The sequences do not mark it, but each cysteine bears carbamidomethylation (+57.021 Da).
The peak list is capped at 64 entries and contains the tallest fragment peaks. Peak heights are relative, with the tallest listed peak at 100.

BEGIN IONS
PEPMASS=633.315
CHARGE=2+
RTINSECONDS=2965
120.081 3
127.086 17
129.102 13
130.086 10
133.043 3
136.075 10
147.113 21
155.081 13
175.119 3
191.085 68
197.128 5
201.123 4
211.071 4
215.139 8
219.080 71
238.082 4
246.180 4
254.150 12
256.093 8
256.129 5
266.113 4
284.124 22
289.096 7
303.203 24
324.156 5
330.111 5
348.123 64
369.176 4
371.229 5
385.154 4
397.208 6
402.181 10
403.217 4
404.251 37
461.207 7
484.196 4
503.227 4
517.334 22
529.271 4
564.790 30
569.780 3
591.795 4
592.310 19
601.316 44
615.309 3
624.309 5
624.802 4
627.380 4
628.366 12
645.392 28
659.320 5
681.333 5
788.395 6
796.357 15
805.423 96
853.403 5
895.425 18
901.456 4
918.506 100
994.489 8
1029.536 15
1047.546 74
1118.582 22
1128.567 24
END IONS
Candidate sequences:
* M[Oxidation]AELCQLTGVK [high, 99%]
Share of listed intensity explained: 78%; Cleavages seen: 10 of 10; Organism: Pisum sativum; Precursor neutral mass: 1264.615 Da; Order taken from the database: none
Fragment ions: y1 at 147.113 | y2 at 246.180 | y3 at 303.203 | y4 at 404.251 | y5 at 517.334 | y6 at 645.392 | y7 at 805.423 | y7++ at 403.217 | y8 at 918.506 | y9 at 1047.546 | y10 at 1118.582 | b2 at 219.080 | b3 at 348.123 | b4 at 461.207 | y1-H2O at 129.102 | y1-NH3 at 130.086 | y6-H2O at 627.380 | y6-NH3 at 628.366 | y7-NH3 at 788.395 | y9-H2O at 1029.536 | b2-CH4SO at 155.081 | b3-CH4SO at 284.124 | b3-H2O at 330.111 | b4-CH4SO at 397.208 | a2 at 191.085 | parent-CH4SO++ at 601.316 | parent-H2O++ at 624.309 | parent-NH3++ at 624.802 | int LT-H2O at 197.128 | int LT at 215.139 | int CQ at 289.096 | int LTGV at 371.229 | int LCQ at 402.181 | int CQLT at 503.227 | imm. C(cam) at 133.043

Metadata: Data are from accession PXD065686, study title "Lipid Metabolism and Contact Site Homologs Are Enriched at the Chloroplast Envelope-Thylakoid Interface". The specimen is from Lathyrus oleraceus. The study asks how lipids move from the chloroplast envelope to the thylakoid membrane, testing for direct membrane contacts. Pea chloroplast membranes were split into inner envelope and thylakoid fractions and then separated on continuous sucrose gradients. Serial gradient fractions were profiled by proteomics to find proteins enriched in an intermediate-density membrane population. Sample details: material: chloroplast membrane fraction; extract: sucrose gradient membrane fraction, in-gel tryptic digest. The enzyme used for digestion was trypsin. Instrument: Orbitrap Eclipse.